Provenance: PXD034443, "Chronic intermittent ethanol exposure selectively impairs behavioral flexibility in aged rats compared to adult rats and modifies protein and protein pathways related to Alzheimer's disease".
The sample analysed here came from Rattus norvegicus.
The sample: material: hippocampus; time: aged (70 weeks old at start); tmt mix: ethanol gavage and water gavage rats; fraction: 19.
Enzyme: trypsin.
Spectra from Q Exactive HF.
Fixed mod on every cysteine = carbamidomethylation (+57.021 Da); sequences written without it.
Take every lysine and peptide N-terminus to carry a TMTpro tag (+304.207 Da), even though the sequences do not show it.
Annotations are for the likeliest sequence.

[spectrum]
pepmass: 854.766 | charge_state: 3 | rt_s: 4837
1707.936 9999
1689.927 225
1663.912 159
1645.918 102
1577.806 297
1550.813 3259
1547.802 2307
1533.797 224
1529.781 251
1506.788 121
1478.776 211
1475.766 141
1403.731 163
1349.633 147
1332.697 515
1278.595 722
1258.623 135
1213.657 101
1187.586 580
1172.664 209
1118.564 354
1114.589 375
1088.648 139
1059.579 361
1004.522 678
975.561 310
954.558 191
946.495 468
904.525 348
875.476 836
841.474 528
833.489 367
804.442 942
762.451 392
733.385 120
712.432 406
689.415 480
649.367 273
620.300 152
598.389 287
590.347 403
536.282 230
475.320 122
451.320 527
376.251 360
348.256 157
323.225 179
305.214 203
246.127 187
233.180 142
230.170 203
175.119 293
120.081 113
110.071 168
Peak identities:
imm. F	120.081
whole tag	305.214
y_1	451.320
b_2	475.320
b_3	590.347
y_2	598.389
b_4	689.415
y_3	712.432
b_5	804.442
y_4	841.474
b_6	875.476
y_5	954.558
b_7	1004.522
y_6	1114.589
b_8	1118.564
y_7	1213.657
b_9	1278.595
b_10	1349.633
Sequence: GIDVDAENCAVCIENFK [very high]
Modifications: only the fixed ones
Formula: C97[13C]14H178N24[15N]4O36S2
Theoretical neutral mass: 2561.2751 Da
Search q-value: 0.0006
Neutral mass: 2561.276 Da
Order taken from the database: G1-I2
Probably co-isolated: ACLLAAALGTTGER (2+), giving y_1 175.119, b_2 536.282, y_6 620.300, b_3 649.367, y_7 733.385, b_4 762.451, b_5 833.489, b_6 904.525, y_10 946.495, b_7 975.561, y_11 1059.579, b_8 1088.648, y_12 1172.664, y_13 1332.697